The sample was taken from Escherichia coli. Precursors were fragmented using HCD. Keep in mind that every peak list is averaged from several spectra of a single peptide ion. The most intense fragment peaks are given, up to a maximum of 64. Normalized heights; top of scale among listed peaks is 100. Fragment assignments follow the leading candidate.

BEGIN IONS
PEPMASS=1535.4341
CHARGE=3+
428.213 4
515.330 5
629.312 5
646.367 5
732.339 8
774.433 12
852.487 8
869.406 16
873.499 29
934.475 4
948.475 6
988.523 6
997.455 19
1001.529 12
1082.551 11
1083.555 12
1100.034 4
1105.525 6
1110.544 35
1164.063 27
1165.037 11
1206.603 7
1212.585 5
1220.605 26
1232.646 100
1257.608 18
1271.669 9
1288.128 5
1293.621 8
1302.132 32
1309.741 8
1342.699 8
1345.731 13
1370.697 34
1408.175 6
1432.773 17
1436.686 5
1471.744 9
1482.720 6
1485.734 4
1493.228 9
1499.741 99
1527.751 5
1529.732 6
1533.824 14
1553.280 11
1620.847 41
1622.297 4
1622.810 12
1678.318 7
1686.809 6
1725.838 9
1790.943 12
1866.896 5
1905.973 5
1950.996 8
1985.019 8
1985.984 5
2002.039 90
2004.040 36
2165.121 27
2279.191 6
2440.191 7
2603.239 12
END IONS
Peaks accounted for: 515.330 [y4+]; 646.367 [y5+]; 774.433 [y6+]; 873.499 [y7+]; 988.523 [y8+]; 1232.646 [y10+]; 1345.731 [y11+]; 1432.773 [y12+]; 1533.824 [y13+]; 1620.847 [y14+]; 1790.943 [y16+]; 2002.039 [y18+]; 1001.529 [y18++]; 2165.121 [y19+]; 1553.280 [y28++]; 732.339 [b6+]; 869.406 [b7+]; 997.455 [b8+]; 1110.544 [b9+]; 1257.608 [b10+]; 629.312 [b10++]; 1370.697 [b11+]; 1499.741 [b12+]; 1725.838 [b14+]; 948.475 [b16++]; 1164.063 [b20++]; 2440.191 [b21+]; 1220.605 [b21++]; 2603.239 [b22+]; 1302.132 [b22++]; 1686.809 [b30++]; 1985.019 [y18-NH3+]; 1482.720 [b12-NH3+]; 1293.621 [b22-NH3++]; 1527.751 [b27-NH3++]; 1678.318 [b30-NH3++]; 1082.551 [a9+]; 1342.699 [a11+]; 1471.744 [a12+]; 1083.555 [a9+ 13C]
Candidate: FADRNQHQIFLEPEGLTSNEIYPNGISTSLPFDVQMQIVR, 99%
Intensity explained: 82%
Bonds covered: 23 of 39
Protein match: tRNA uridine 5-carboxymethylaminomethyl modification enzyme MnmG (mnmG, P0A6U3)
Residues: 287-326